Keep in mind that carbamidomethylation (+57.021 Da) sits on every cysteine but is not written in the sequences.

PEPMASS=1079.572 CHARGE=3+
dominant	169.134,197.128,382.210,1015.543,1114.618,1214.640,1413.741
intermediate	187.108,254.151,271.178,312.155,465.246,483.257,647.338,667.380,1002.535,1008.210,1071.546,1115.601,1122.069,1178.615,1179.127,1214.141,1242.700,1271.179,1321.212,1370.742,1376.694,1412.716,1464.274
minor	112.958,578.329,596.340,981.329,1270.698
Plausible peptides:
1. DVPVGQTIAITVEEADDIQKVPATVGGASEVK [0.90]
Modifications: none
Molecular formula: C140H234N36O51
Calculated monoisotopic mass: 3235.6824 Da
Intensity explained: 85%
Source protein: Dihydrolipoamide acetyltransferase component of pyruvate dehydrogenase complex (LOC101257033, A0A3Q7IPV0)
Taxon: Solanum lycopersicum
Order not fixed by the main ion series: D1-V2, G5-Q6, V12-I18, P22-V25, G26-K32
Peak identities: 169.134 (VP-CO internal); 187.108 (a2); 197.128 (VP internal); 254.151 (PVG internal); 312.155 (b3); 382.210 (PVGQ internal); 483.257 (PVGQT internal); 596.340 (PVGQTI internal); 647.338 (y7); 1008.210 (y30³⁺); 1015.543 (y11); 1071.546 (y21²⁺); 1114.618 (y12); 1122.069 (y22²⁺); 1178.615 (y23²⁺); 1179.127 (y23²⁺ iso1); 1214.141 (y24²⁺); 1214.640 (y24²⁺ iso1); 1242.700 (y13); 1270.698 (y25²⁺); 1321.212 (y26²⁺); 1370.742 (y14); 1376.694 (y27-NH3²⁺); 1413.741 (y28²⁺)

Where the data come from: The sample was prepared from Solanum lycopersicum. Proteomes of tomato Micro-Tom wild type and gh3 mutant stamens are compared. Stamens from 10 mm buds were sampled under normal conditions and after 5 days of heat stress. The design tests genotype and heat effects. Conditions of this sample: strain: Micro-Tom; material: stamens from 10 mm floral buds. The proteins were cleaved with trypsin. Instrument of acquisition: Q Exactive.